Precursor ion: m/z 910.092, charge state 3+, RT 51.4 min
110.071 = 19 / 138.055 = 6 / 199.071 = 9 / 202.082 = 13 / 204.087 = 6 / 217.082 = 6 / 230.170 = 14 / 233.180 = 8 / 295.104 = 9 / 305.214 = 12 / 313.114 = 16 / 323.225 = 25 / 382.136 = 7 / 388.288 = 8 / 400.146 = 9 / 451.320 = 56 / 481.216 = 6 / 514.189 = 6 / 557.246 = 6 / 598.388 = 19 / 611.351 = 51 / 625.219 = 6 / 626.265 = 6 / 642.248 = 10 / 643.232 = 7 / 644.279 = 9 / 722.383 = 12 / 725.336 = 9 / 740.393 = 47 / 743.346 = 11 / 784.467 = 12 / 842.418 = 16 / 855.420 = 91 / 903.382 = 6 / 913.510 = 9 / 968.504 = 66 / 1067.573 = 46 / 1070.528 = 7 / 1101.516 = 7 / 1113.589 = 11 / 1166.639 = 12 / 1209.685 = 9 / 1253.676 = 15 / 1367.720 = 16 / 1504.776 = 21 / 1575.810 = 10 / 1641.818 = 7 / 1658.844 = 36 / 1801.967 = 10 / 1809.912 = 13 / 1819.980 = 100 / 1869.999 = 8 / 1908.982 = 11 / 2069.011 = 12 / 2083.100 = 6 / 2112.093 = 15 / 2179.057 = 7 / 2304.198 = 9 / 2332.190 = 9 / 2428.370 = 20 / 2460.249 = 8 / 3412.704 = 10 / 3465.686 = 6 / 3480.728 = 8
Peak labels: 451.320: y1 | 611.351: y2 | 740.393: y3 | 855.420: y4 | 968.504: y5 | 1067.573: y6 | 1166.639: y7 | 1253.676: y8 | 1367.720: y9 | 1504.776: y10 | 1575.810: y11 | 1809.912: y13 | 1908.982: y14 | 2069.011: y15 | 217.082: b2 | 722.383: y3-H2O | 2179.057: y16-H2O | 199.071: b2-H2O | 313.114: b3-H2O | 400.146: b4-H2O | 514.189: b5-H2O | 642.248: b6-H2O | 643.232: b6-NH3 | 202.082: internal-SN | 110.071: imm H | 305.214: tag ion
First choice: ESNSNQC(+57.02)VYAAHNSVVIDEC(+57.02)K(+304.21) - 99%
Mods: carbamidomethylation on C7, carbamidomethylation on C20 and a TMTpro tag on K21; Chemical formula: C106[13C]7H179N31[15N]2O41S2; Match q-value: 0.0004

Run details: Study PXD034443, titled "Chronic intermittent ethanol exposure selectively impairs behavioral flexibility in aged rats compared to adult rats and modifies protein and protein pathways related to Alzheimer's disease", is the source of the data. Species of origin: Rattus norvegicus. Conditions of this sample: material: hippocampus; time: young adult (8 weeks old at start); tmt mix: ethanol gavage and water gavage rats; fraction: 8. Digestion was done with trypsin. Recorded on Q Exactive HF.